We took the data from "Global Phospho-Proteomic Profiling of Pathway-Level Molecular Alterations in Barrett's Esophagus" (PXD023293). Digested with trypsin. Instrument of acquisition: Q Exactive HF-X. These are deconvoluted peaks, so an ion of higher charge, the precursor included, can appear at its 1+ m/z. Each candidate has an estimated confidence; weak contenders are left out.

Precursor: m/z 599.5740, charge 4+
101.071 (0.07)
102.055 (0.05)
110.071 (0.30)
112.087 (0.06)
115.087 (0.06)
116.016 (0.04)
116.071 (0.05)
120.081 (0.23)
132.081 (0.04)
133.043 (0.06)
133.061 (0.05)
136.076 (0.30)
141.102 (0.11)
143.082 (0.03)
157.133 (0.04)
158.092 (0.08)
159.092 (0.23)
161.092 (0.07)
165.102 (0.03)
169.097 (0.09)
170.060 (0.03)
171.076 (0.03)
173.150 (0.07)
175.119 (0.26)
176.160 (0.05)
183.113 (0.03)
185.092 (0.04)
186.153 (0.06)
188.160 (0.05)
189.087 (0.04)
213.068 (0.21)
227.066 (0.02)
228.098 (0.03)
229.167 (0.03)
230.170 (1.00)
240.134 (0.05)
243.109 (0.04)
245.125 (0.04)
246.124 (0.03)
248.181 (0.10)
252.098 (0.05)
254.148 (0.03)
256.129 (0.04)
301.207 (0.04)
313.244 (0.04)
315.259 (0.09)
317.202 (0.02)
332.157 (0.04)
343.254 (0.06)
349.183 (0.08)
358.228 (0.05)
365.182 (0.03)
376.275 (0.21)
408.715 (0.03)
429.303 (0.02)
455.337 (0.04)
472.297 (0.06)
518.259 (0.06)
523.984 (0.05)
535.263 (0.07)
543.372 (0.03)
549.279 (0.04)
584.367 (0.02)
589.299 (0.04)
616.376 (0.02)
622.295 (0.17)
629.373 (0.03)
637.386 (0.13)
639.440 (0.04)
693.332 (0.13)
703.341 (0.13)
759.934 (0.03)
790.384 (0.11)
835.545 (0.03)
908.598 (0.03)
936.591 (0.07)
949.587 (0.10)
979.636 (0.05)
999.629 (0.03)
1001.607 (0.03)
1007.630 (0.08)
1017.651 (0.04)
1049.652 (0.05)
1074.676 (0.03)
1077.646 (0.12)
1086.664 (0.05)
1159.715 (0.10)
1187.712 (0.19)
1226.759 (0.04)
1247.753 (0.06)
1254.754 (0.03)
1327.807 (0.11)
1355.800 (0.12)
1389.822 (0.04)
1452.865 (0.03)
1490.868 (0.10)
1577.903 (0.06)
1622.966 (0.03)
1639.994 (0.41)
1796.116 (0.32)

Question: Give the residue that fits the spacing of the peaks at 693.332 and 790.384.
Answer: Between the peaks lies a gap of 97.052, matching proline (P), for which the residue mass is 97.053.

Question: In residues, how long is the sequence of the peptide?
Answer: Its length is 20 residues.

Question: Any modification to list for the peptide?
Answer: Yes, it carries a TMT 6/10/11-plex tag on K9.

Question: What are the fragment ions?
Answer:
- 175.119: y(1) +R
- 349.183: y(3) +SS
- 535.263: y(4) +W
- 622.295: y(5) +S
- 693.332: y(6) +A
- 790.384: y(7) +P
- 189.087: b(2) +TS
- 549.279: b(5) +GFR
- 1187.712: b(9)
- 1355.800: b(11) +PA
- 759.934: b(12) 2+ +Y
- 158.092: y(1)-NH3
- 245.125: y(2)-NH3
- 332.157: y(3)-NH3
- 171.076: b(2)-H2O
- 228.098: b(3)-H2O
- 161.092: a(2)
- 1159.715: a(9)
- 1327.807: a(11)
- 256.129: SPA internal
- 639.440: PIAK(tmt) internal
- 112.087: R-NH3 immonium
- 120.081: F immonium
- 136.076: Y immonium
- 159.092: W immonium
- 230.170: tag ion

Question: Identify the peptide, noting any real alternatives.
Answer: TSGFRPIAK(tmt)PAYSPASWSSR
Posterior probability: 99%